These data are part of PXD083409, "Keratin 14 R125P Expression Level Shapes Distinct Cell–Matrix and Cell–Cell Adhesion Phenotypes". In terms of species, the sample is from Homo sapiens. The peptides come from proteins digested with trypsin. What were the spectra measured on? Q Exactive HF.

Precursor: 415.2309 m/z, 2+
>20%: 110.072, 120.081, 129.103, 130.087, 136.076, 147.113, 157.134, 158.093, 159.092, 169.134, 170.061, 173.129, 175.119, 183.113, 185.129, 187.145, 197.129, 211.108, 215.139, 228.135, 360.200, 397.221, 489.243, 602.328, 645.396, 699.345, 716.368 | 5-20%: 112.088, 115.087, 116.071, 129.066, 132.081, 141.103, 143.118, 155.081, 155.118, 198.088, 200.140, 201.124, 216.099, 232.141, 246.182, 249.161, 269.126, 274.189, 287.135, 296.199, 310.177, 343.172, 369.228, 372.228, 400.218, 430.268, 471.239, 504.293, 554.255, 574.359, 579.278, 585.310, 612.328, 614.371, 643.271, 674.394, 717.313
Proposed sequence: LNLEQGR
Estimated probability: 99%
Elemental formula: C34H60N12O12
Precursor error: +2.3 ppm
Backbone bonds with an ion: 6 of 6
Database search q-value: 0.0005
Species: Homo sapiens
Measured neutral mass: 828.447 Da
Residues the ladder does not order: none
Ion assignments: 112.088 -> immonium R-NH3, 158.093 -> y1-NH3+, 175.119 -> y1+, 200.140 -> a2+, 211.108 -> b2-NH3+, 228.135 -> b2+, 232.141 -> y2+, 343.172 -> y3-NH3+, 360.200 -> y3+, 489.243 -> y4+, 602.328 -> y5+, 699.345 -> y6-NH3+, 716.368 -> y6+